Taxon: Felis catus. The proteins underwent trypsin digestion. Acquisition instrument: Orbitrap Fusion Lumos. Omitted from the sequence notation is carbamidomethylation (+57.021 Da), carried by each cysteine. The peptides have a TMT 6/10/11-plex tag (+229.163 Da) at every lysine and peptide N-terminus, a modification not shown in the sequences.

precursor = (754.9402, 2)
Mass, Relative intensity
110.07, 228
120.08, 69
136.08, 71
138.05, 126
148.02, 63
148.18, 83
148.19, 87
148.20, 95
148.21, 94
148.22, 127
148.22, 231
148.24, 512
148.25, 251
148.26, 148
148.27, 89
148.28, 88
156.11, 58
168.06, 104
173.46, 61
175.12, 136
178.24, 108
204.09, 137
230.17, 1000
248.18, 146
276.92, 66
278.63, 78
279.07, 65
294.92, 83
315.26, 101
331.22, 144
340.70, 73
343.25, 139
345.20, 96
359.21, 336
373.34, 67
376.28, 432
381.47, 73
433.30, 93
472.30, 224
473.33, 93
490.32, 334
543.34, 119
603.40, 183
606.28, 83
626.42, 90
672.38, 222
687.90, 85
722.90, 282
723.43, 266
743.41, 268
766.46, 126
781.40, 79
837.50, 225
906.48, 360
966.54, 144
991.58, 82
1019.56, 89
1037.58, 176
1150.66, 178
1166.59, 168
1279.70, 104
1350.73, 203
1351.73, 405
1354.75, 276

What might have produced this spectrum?
EIAEAYLGGK (0.99)

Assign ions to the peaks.
136.08 Y immonium | 230.17 whole tag | 331.22 a1 | 359.21 b1 | 376.28 y1 | 433.30 y2 | 472.30 b2 | 490.32 y3 | 543.34 b3 | 603.40 y4 | 672.38 b4 | 743.41 b5 | 766.46 y5 | 837.50 y6 | 906.48 b6 | 966.54 y7 | 1019.56 b7 | 1037.58 y8 | 1150.66 y9

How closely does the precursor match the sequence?
By calculation the m/z is 754.9399, which means an error of +0.4 ppm.